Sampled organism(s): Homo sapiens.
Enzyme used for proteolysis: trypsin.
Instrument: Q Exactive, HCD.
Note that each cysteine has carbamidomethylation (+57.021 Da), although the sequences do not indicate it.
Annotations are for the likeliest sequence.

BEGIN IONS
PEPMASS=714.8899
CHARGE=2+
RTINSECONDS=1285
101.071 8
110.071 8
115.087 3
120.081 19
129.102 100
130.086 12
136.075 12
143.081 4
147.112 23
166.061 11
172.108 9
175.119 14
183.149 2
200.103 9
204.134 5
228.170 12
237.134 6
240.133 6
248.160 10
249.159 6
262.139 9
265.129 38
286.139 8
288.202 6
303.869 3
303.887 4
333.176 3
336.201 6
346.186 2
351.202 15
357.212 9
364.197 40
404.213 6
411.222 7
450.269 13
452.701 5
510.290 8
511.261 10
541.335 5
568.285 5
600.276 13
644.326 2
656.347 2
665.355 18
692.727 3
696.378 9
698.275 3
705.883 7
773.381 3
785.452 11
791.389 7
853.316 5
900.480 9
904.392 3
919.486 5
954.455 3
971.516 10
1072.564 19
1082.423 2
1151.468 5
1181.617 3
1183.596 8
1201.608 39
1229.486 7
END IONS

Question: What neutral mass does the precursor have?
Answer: Neutral mass = 2 × (m/z − 1.00728) = 1427.765 Da.

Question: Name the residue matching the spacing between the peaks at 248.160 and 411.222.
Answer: The gap is 163.062, which matches tyrosine (Y), residue mass 163.063.

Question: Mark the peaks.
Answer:
147.112,y1+
248.160,y2+
411.222,y3+
510.290,y4+
785.452,y6+
900.480,y7+
971.516,y8+
1072.564,y9+
1201.608,y10+
665.355,y11++
228.170,b2+
357.212,b3+
644.326,b6+
791.389,b7+
919.486,b8+
1181.617,b10+
129.102,y1-H2O+
130.086,y1-NH3+
1183.596,y10-H2O+
656.347,y11-H2O++
773.381,b7-H2O+
705.883,parent-H2O++
120.081,imm. F
136.075,imm. Y

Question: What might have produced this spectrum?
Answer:
1) VKETADFKVYTK (99%)

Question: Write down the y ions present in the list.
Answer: y1, y2, y3, y4, y6, y7, y8, y9, y10 and y11.

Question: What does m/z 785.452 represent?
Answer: m/z 785.452 corresponds to y6+, i.e. the last 6 residues (FKVYTK), charge 1+.

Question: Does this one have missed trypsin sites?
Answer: n = 2; after K2 and K8.